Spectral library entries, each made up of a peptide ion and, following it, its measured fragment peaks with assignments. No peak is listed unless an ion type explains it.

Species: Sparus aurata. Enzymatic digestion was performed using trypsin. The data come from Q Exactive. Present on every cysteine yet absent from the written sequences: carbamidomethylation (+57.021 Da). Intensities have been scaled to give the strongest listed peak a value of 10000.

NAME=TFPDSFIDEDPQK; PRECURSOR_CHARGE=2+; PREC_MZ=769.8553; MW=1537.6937
1290.578   3016 "y11"
1193.527   2095 "y10"
1078.500   2418 "y9"
844.397   2163 "y7"
731.314   3393 "y6"
645.791   2274 "y11 2+"
447.185   1645 "internal FPDS"
372.222   6476 "y3"
300.117   1772 "internal PDS"
221.127   10000 "a2"
147.112   5577 "y1"
130.086   2604 "y1-NH3"
129.102   6376 "y1-H2O"
120.080   6171 "immonium F"
END
Estimated confidence: 99%

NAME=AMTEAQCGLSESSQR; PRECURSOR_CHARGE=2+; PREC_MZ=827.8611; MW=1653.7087
1452.631   2608 "y13"
1222.547   5927 "y11"
1151.502   6779 "y10"
1134.486   3119 "y10-NH3"
1023.447   10000 "y9"
1006.428   1466 "y9-NH3"
863.415   6590 "y8"
806.396   1588 "y7"
693.313   7898 "y6"
486.199   1664 "b5-H2O"
477.239   1391 "y4"
433.175   1532 "b4"
415.163   2139 "b4-H2O"
390.208   1550 "y3"
304.131   1217 "b3"
302.134   2712 "internal TEA"
286.120   2767 "b3-H2O"
284.123   1592 "internal TEA-H2O"
231.096   2492 "internal TE"
213.086   1563 "internal TE-H2O"
203.101   1432 "internal TE-CO"
203.084   3108 "b2"
200.101   1111 "internal AQ"
175.118   3135 "y1"
175.089   3132 "a2"
END
Estimated confidence: 99%

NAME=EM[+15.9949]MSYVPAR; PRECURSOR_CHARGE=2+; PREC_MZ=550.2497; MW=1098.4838
823.408   3472 "y7"
692.368   6997 "y6"
605.337   3945 "y5"
477.144   1270 "b4-H2O"
442.275   4494 "y4"
390.113   2316 "b3-H2O"
343.207   10000 "y3"
326.180   2539 "y3-NH3"
277.084   1490 "b2"
259.073   4228 "b2-H2O"
213.086   1380 "b2-CH4SO"
175.118   6431 "y1"
158.091   728 "y1-NH3"
136.075   4232 "immonium Y"
104.053   3203 "immonium M"
102.055   1791 "a1"
84.044   1889 "immonium E-H2O"
END
Estimated confidence: 99%

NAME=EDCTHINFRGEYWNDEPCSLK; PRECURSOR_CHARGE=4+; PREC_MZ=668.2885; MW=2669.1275
969.892   918 "b15 2+ isotope"
969.393   630 "b15 2+"
962.418   966 "y8"
960.385   1116 "b15-H2O 2+"
902.874   754 "b14-H2O 2+"
854.861   417 "b13 2+"
848.375   2120 "y7"
845.853   630 "b13-H2O 2+"
761.819   1260 "b12 2+"
752.813   4495 "b12-H2O 2+"
738.282   724 "b6-H2O"
733.351   837 "y6"
715.341   1244 "y6-H2O"
680.286   1183 "b11 2+"
671.282   3953 "b11-H2O 2+"
625.200   1626 "b5-H2O"
604.309   10000 "y5"
507.257   1503 "y4"
458.204   603 "internal PCSL"
347.227   1488 "y3"
345.120   1232 "internal PCS"
327.110   434 "internal PCS-H2O"
302.658   2277 "y5 2+"
260.196   448 "y2"
258.089   956 "internal PC"
245.075   479 "b2"
230.094   516 "internal PC-CO"
227.101   537 "internal EP"
227.065   437 "b2-H2O"
217.081   768 "a2"
201.122   726 "internal SL"
END
Estimated confidence: 99%